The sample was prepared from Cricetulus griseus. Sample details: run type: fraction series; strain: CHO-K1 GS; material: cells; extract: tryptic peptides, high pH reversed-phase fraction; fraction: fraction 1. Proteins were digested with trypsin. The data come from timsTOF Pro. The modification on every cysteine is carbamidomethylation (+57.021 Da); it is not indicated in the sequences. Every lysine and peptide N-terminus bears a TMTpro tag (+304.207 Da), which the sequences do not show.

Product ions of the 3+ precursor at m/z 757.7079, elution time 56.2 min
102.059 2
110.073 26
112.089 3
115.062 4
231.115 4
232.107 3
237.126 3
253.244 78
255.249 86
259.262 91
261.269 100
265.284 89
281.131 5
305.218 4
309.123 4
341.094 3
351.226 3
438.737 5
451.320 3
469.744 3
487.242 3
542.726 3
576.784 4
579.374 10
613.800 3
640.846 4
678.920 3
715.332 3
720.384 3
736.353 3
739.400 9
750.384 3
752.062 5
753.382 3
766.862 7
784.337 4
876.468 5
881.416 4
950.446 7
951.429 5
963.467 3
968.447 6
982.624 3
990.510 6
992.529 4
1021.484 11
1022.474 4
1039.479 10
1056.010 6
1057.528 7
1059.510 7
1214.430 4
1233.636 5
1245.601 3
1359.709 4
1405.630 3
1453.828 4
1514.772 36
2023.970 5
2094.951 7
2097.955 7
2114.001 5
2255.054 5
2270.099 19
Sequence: GTDSSESALENHCQK
Certainty: 90%
Modifications: only the fixed ones
Formula: C80[13C]14H153N23[15N]4O35S
Calculated mass: 2270.1094 Da
Precursor mass error: -3.3 ppm
Intensity explained: 13%
Backbone bonds with an ion: 8 of 14
Order not shown by the fragments: G1-E6, L9-E10
Annotated peaks:
110.073  imm(H)
438.737  y4²⁺
451.320  y1
487.242  y5-NH3²⁺
579.374  y2
766.862  b12²⁺
876.468  y4
881.416  b6
950.446  b7-H2O
968.447  b7
990.510  y5
1021.484  b8-H2O
1039.479  b8